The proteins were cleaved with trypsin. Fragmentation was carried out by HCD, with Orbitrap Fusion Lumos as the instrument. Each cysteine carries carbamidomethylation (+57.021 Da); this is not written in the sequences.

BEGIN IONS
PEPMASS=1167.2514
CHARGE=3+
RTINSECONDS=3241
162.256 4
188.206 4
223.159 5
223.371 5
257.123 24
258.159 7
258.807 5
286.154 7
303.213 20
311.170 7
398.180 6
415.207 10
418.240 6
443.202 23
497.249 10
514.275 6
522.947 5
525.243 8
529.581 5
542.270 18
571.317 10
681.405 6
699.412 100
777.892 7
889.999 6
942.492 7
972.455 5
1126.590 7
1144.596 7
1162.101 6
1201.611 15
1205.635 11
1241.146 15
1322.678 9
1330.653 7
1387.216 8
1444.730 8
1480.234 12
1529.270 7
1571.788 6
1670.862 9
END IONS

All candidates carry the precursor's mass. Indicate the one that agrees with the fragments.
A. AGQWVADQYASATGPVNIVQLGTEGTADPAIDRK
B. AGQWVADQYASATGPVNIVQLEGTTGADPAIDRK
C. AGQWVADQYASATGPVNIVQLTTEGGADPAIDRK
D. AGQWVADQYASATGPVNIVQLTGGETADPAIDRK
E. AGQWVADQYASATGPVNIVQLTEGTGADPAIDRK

Option B, AGQWVADQYASATGPVNIVQLEGTTGADPAIDRK. The matched b and y ions number 15 for A, 18 for B, 16 for C, 15 for D and 16 for E.

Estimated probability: 0.99
Fragment ions: 303.213 (y2+), 418.240 (y3+), 699.412 (y6+), 942.492 (y9+), 1144.596 (y11+), 1201.611 (y12+), 1330.653 (y13+), 1571.788 (y15+), 1670.862 (y16+), 1126.590 (y22++), 1162.101 (y23++), 1205.635 (y24++), 1241.146 (y25++), 1322.678 (y26++), 1529.270 (y30++), 257.123 (b3+), 443.202 (b4+), 542.270 (b5+), 681.405 (y6-H2O+), 777.892 (y15-NH3++), 525.243 (b5-NH3+), 415.207 (a4+), 514.275 (a5+), 258.159 (internal WV-CO), 286.154 (internal WV), 311.170 (internal PVN)